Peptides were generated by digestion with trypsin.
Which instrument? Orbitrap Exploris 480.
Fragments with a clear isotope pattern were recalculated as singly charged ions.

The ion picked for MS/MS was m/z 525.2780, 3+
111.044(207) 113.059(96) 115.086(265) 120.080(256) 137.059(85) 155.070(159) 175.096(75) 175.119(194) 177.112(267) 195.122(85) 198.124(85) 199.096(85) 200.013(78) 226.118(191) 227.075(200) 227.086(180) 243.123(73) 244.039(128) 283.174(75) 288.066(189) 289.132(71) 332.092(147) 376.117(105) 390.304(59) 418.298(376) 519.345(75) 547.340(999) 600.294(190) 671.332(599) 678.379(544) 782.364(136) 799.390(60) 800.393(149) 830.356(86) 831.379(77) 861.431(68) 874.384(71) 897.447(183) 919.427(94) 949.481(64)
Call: [TMTpro]-IEMPQAFFMR
Match confidence: near certain
Calculated monoisotopic mass: 1572.8117 Da | Explained intensity: 54% | Cleavages seen: 7 of 9 | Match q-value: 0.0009
Peak assignments: immonium F at 120.080 | y1 at 175.119 | internal PQ-CO at 198.124 | internal PQ at 226.118 | y2-NH3 at 289.132 | a1 at 390.304 | b1 at 418.298 | a2 at 519.345 | b2 at 547.340 | y4 at 600.294 | y5 at 671.332 | b3 at 678.379 | y6-NH3 at 782.364 | y6 at 799.390